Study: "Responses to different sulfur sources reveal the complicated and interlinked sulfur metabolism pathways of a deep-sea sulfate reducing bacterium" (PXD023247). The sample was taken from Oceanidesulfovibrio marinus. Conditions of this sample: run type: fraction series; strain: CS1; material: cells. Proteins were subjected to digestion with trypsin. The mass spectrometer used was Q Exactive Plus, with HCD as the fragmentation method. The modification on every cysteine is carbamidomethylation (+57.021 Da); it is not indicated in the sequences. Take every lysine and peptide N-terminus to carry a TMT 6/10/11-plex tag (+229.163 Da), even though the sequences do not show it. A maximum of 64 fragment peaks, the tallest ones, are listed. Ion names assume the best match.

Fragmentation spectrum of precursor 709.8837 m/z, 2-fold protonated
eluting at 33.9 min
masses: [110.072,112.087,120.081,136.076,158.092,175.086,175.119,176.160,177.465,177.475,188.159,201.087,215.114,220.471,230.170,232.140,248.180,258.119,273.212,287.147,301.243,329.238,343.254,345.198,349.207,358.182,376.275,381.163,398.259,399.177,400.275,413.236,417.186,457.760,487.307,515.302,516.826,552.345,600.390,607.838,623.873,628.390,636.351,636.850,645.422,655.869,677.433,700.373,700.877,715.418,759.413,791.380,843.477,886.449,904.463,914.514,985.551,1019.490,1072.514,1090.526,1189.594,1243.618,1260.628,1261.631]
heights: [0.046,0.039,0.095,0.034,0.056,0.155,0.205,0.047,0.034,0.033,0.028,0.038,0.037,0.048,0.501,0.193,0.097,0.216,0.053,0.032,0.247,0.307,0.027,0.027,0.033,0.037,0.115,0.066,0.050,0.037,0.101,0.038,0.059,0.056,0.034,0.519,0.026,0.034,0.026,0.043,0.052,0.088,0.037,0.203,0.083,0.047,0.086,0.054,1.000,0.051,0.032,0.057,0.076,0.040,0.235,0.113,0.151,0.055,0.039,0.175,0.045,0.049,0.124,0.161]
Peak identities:
m/z 175.119: y1 +R
m/z 232.140: y2 +G
m/z 791.380: y7
m/z 904.463: y8 +I
m/z 1019.490: y9 +D
m/z 1090.526: y10 +A
m/z 329.238: b1 +V
m/z 400.275: b2 +A
m/z 515.302: b3 +D
m/z 628.390: b4 +I
m/z 715.418: b5 +S
m/z 843.477: b6 +Q
m/z 914.514: b7 +A
m/z 985.551: b8 +A
m/z 158.092: y1-17
m/z 215.114: y2-17
m/z 417.186: y3-17
m/z 886.449: y8-18
m/z 1072.514: y10-18
m/z 301.243: a1
m/z 487.307: a3
m/z 600.390: a4
m/z 700.877: precursor-18^2
m/z 112.087: imm(R-17)
m/z 230.170: tag ion
Best hit: VADISQAAW(+15.99)GR (prob. 90%)
Backbone bonds with an ion: 10 of 10
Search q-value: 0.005
Source protein: Adenosylhomocysteinase (ahcY, A0A6P1ZNC1)
Location: 17-27
Observed mass: 1417.753 Da